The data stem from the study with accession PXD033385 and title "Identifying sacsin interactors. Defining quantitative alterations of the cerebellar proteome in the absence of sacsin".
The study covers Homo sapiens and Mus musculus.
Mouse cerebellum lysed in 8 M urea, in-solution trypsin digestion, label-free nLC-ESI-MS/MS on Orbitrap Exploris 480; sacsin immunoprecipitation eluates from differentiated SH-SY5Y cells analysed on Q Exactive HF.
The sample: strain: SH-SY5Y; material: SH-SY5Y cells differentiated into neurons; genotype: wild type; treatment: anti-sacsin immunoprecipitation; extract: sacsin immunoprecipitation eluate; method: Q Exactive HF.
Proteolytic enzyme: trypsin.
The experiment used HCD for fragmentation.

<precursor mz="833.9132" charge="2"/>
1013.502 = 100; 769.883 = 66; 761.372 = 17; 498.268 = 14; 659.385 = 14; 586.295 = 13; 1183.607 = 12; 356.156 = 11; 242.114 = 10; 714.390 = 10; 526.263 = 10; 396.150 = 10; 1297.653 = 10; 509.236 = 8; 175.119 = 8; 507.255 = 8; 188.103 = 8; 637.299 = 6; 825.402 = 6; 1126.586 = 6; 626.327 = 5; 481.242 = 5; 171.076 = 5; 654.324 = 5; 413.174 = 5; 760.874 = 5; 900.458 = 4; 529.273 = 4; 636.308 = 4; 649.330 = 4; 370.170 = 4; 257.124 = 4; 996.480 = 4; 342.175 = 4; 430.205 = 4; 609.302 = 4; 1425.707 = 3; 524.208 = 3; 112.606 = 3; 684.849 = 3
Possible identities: {"GPSGEPGKN(+0.98)GAKGEPGAR": 0.60, "another sequence or form": 0.40}
Measured neutral mass: 1665.812 Da
Labelled peaks:
1013.502 = 100 ?; 769.883 = 66 ?; 761.372 = 17 ?; 498.268 = 14 ?; 659.385 = 14 ?; 586.295 = 13 y6; 1183.607 = 12 ?; 356.156 = 11 ?; 242.114 = 10 b3; 714.390 = 10 y7; 526.263 = 10 ?; 396.150 = 10 ?; 1297.653 = 10 ?; 509.236 = 8 ?; 175.119 = 8 y1; 507.255 = 8 ?; 188.103 = 8 ?; 637.299 = 6 ?; 825.402 = 6 parent-NH3++; 1126.586 = 6 ?; 626.327 = 5 ?; 481.242 = 5 ?; 171.076 = 5 ?; 654.324 = 5 ?; 413.174 = 5 ?; 760.874 = 5 ?; 900.458 = 4 ?; 529.273 = 4 y5; 636.308 = 4 ?; 649.330 = 4 ?; 370.170 = 4 ?; 257.124 = 4 ?; 996.480 = 4 ?; 342.175 = 4 ?; 430.205 = 4 ?; 609.302 = 4 ?; 1425.707 = 3 y15; 524.208 = 3 ?; 112.606 = 3 ?; 684.849 = 3 y14++